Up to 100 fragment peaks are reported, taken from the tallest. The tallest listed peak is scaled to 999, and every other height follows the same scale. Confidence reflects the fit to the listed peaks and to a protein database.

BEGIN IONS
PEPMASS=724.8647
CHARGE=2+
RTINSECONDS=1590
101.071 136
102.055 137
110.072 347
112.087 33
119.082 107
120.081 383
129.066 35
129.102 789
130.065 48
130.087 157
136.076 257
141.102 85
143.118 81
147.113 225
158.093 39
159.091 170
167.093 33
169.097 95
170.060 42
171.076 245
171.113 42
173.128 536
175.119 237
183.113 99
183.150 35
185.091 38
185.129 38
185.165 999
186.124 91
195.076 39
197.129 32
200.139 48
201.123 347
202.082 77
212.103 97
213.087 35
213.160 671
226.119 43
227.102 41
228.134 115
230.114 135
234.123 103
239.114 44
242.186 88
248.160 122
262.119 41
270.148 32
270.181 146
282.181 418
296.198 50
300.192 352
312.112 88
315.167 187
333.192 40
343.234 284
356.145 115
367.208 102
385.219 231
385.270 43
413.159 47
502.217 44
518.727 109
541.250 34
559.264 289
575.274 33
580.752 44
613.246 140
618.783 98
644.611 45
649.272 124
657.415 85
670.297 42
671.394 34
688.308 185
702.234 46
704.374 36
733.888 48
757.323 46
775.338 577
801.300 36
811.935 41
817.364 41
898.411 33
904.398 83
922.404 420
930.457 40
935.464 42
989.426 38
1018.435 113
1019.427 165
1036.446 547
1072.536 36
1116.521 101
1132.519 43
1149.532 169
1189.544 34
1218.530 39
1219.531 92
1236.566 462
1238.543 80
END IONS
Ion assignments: a2 (185.17); y1-H2O (129.10); b2 (213.16); y6 (775.34); y8 (1036.45); internal-LS-CO (173.13); y10 (1236.57); y7 (922.40); b3-H2O (282.18); F immonium (120.08); b3 (300.19); H immonium (110.07); internal-LS (201.12); y4 (559.26); y3 (385.22); y1 (147.11); internal-SLN (315.17); y5 (688.31); y9 (1149.53); y8-NH3 (1019.43); y1-NH3 (130.09); E immonium (102.06); y2 (248.16); internal-LN (228.13); y8-H2O (1018.44); y8^2 (518.73); internal-NF-CO (234.12); y3-H2O (367.21); internal-LS-H2O (183.11); y10^2 (618.78); y10-NH3 (1219.53); internal-C[Propionamide]H (312.11); y7-H2O (904.40); internal-LN-CO (200.14); internal-C[Propionamide]HT (413.16); y6-H2O (757.32); internal-HT (239.11); y9-NH3 (1132.52); y5-H2O (670.30); internal-NF (262.12); y4-H2O (541.25); y9^2 (575.27)
Candidates, best first:
#1 VLSLNFSEC[Propionamide]HTK | high
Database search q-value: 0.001 | Protein: Ras GTPase-activating protein-binding protein 2 (G3BP2, Q9UN86) | Position in protein: 65-76 | Taxon: Homo sapiens | Measured neutral mass: 1447.715 Da

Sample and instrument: The origin of the sample is Homo sapiens. Experimental condition: strain: HEK293T; material: cells; treatment: paclitaxel (mitotic arrest); time: mitosis; medium: DMEM with 10% fetal bovine serum; extract: anti-FLAG immunoprecipitation, in-gel digest. The digestion used trypsin. MS2 spectra: HCD, acquired on Q Exactive HF.